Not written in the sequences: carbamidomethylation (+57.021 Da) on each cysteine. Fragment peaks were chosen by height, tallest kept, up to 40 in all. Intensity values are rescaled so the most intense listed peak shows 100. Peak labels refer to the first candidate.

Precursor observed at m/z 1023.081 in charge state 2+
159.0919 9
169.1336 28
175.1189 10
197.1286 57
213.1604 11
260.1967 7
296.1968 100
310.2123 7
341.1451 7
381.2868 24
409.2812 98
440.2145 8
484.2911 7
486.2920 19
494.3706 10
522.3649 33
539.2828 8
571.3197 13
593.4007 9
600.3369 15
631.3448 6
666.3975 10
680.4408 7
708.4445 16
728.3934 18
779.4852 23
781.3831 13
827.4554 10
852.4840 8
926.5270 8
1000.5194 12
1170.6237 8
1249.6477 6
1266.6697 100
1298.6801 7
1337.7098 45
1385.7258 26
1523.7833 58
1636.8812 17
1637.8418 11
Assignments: {"260.1967": "y_2 +LK", "486.2920": "y_4 +PE", "600.3369": "y_5 +N", "728.3934": "y_6 +Q", "827.4554": "y_7 +V", "926.5270": "y_8 +V", "1266.6697": "y_11 +PQD", "1337.7098": "y_12 +A", "1523.7833": "y_13 +W", "1636.8812": "y_14 +I", "197.1286": "b_2 +PV", "296.1968": "b_3 +V", "409.2812": "b_4 +L", "522.3649": "b_5 +I", "708.4445": "b_6 +W", "779.4852": "b_7 +A", "1249.6477": "y_11-17", "169.1336": "a_2", "381.2868": "a_4", "494.3706": "a_5", "213.1604": "int. VL", "341.1451": "int. PQD", "440.2145": "int. PQDV", "484.2911": "int. LIWA", "539.2828": "int. PQDVV", "159.0919": "immonium W"}
Ranking:
  PVVLIWAPQDVVQNPELK	99%
Modified residues: none | Explained intensity: 84% | Protein: Serine/threonine protein kinase (MXAN_4434, Q1D418) | Residues: 34-51 | Species: Myxococcus xanthus

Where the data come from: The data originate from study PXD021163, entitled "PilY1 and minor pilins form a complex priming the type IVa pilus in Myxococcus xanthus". The biological source of the sample is Myxococcus xanthus DK 1622. The sample: strain: DK1622 derivative. For digestion, trypsin was used. For these measurements the instrument was Q Exactive.